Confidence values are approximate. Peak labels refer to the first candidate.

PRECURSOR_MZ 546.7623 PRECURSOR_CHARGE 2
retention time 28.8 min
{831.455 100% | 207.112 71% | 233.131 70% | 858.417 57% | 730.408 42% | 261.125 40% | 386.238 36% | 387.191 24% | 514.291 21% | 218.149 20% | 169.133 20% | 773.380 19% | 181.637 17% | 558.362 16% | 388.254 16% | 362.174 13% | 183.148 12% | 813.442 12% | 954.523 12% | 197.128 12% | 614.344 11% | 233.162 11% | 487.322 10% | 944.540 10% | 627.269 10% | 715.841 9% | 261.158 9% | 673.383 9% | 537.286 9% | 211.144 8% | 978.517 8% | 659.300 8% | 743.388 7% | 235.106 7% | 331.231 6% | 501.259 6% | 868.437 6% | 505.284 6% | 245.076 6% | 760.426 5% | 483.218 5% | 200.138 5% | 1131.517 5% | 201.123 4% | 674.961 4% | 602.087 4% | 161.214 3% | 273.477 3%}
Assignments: {"218.149": "y2+ +AK", "386.238": "y4+ +PA", "501.259": "y5+ +D", "614.344": "y6+ +L", "743.388": "y7+ +E", "858.417": "y8+ +D", "235.106": "b2+ +SF", "200.138": "y2-H2O+", "201.123": "y2-NH3+", "207.112": "a2+"}
Match: SFDELDPAAK
Match confidence: near certain
Error: -3.2 ppm; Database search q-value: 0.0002; Organism: Saccharomyces cerevisiae; Observed mass: 1091.510 Da; Specificity: one end was not made by the enzyme; Order not shown by the fragments: S1-F2, P7-A8, A9-K10

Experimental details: The sample comes from Saccharomyces cerevisiae. Conditions of this sample: strain: BY4741; material: isolated vacuoles; genotype: vps35 deletion; time: stationary phase. The digest was prepared with trypsin. The instrument in this experiment was Orbitrap Eclipse; ions were fragmented by HCD.